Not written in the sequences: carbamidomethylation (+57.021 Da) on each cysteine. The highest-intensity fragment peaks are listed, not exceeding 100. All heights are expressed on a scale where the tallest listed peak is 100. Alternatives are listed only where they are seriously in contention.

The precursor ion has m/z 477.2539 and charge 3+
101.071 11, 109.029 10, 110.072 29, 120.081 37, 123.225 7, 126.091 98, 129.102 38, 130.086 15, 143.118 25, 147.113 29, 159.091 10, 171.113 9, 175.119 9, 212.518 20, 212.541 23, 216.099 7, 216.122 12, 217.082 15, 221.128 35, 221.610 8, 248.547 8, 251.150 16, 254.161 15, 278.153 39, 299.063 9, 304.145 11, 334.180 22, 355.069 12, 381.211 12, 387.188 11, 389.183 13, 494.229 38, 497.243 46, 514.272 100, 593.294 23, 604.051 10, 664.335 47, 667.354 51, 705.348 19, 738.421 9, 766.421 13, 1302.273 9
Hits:
* RPQDK[Acetyl]VAVSEMK (99%)
Chemical formula: C60H104N18O20S | Theoretical neutral mass: 1428.7395 Da | Mass error: +0.3 ppm | Share of listed intensity explained: 55% | Cleavages seen: 8 of 11 | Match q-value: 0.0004 | Protein match: Cytoplasmic aconitate hydratase (Aco1, P28271) | Protein positions: 375-386 | Taxon: Mus musculus | Order not fixed by the main ion series: R1-P2, Q3-D4, S9-E10
Peak labels: 101.071 -> immonium Q | 126.091 -> immonium K(ac)-NH3 | 129.102 -> y1-H2O | 130.086 -> y1-NH3 | 143.118 -> immonium K(ac) | 147.113 -> y1 | 254.161 -> b2 | 278.153 -> y2 | 334.180 -> b5²⁺ | 387.188 -> internal AVSE | 389.183 -> y3-H2O | 494.229 -> y4 | 497.243 -> b4 | 593.294 -> y5 | 664.335 -> y6 | 667.354 -> b5 | 738.421 -> a6 | 766.421 -> b6

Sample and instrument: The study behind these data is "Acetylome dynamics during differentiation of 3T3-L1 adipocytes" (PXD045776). This one is from Mus musculus. Experimental condition: strain: 3T3-L1; material: differentiating adipocyte cells; extract: acetyl-lysine peptide immunoaffinity enrichment. The protease used was trypsin. Spectrometer: Q Exactive HF.